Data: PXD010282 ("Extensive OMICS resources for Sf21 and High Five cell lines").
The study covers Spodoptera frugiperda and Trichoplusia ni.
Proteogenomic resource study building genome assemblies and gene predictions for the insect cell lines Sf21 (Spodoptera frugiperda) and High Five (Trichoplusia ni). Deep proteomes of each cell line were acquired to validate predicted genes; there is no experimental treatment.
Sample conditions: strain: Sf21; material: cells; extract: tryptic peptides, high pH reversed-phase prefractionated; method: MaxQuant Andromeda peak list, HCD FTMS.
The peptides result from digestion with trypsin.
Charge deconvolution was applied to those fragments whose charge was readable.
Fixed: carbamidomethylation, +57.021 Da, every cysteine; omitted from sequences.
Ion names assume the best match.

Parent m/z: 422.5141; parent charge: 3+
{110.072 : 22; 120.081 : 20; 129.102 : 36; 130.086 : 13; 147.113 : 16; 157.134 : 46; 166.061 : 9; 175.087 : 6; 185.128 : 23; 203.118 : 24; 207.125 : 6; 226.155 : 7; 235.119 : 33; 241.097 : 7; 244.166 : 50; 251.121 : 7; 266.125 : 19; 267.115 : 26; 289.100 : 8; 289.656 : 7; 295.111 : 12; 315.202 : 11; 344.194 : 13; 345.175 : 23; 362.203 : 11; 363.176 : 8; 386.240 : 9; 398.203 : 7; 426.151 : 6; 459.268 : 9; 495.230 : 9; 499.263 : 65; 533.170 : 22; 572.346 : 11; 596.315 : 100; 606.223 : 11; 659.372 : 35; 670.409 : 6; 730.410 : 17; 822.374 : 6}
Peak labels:
m/z 147.113: y1
m/z 362.203: y3
m/z 499.263: y4
m/z 596.315: y5
m/z 295.111: b2
m/z 426.151: b3
m/z 129.102: y1-H2O
m/z 130.086: y1-NH3
m/z 344.194: y3-H2O
m/z 345.175: y3-NH3
m/z 289.656: y5-H2O++
m/z 822.374: y7-H2O
m/z 606.223: b5-CH4SO
m/z 267.115: a2
m/z 207.125: internal PH-CO
m/z 235.119: internal PH
m/z 266.125: internal HQ
m/z 363.176: internal PHQ
m/z 110.072: immonium H
m/z 120.081: immonium F
Best candidate: M[Oxidation]FMEDPHQSK (prob. 95%); alternatively MFM[Oxidation]EDPHQSK (prob. 5%)
Too few site-determining ions to place the modification firmly.
Mods: oxidation on M1
Elemental formula: C53H80N14O18S2
Theoretical neutral mass: 1264.5216 Da
Matched intensity: 58%
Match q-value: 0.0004
Order not shown by the fragments: M1-F2, E4-D5, Q8-S9